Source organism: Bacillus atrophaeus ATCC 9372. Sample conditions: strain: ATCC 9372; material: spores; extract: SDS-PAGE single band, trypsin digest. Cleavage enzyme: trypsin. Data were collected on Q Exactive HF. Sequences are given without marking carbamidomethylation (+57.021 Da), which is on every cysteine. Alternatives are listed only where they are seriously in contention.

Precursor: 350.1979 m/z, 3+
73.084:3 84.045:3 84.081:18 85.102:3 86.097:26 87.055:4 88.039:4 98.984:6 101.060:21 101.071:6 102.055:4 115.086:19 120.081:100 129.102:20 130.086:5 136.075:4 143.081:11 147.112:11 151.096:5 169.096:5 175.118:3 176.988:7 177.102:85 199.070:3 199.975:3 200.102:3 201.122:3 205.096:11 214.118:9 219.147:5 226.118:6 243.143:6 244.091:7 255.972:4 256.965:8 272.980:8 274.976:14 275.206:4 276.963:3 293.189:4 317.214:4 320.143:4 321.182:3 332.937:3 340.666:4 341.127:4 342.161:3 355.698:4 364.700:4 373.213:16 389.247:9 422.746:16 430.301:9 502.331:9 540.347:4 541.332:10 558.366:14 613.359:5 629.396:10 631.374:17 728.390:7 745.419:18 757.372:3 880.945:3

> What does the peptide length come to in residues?
Number of residues: 9.

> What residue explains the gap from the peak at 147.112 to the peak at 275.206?
Peak-to-peak difference 128.094; matches lysine (K), residue mass 128.095.

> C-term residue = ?
Lysine, written K.

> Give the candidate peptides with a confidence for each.
1. GFVNEINKK	secure, 99%

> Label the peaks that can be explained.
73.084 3 ?
84.045 3 immonium E-H2O
84.081 18 immonium K-NH3
85.102 3 ?
86.097 26 immonium L/I
87.055 4 immonium N
88.039 4 ?
98.984 6 ?
101.060 21 ?
101.071 6 ?
102.055 4 immonium E
115.086 19 ?
120.081 100 immonium F
129.102 20 y1-H2O
130.086 5 y1-NH3
136.075 4 ?
143.081 11 ?
147.112 11 y1
151.096 5 ?
169.096 5 ?
175.118 3 ?
176.988 7 ?
177.102 85 a2
199.070 3 ?
199.975 3 ?
200.102 3 ?
201.122 3 ?
205.096 11 b2
214.118 9 int(VN)
219.147 5 ?
226.118 6 ?
243.143 6 int(NK)
244.091 7 int(NE)
255.972 4 ?
256.965 8 ?
272.980 8 ?
274.976 14 ?
275.206 4 y2
276.963 3 ?
293.189 4 ?
317.214 4 ?
320.143 4 ?
321.182 3 ?
332.937 3 ?
340.666 4 ?
341.127 4 ?
342.161 3 ?
355.698 4 ?
364.700 4 y6-NH3²⁺
373.213 16 y6²⁺
389.247 9 y3
422.746 16 y7²⁺
430.301 9 ?
502.331 9 y4
540.347 4 ?
541.332 10 ?
558.366 14 ?
613.359 5 y5-H2O
629.396 10 ?
631.374 17 y5
728.390 7 y6-NH3
745.419 18 y6
757.372 3 ?
880.945 3 ?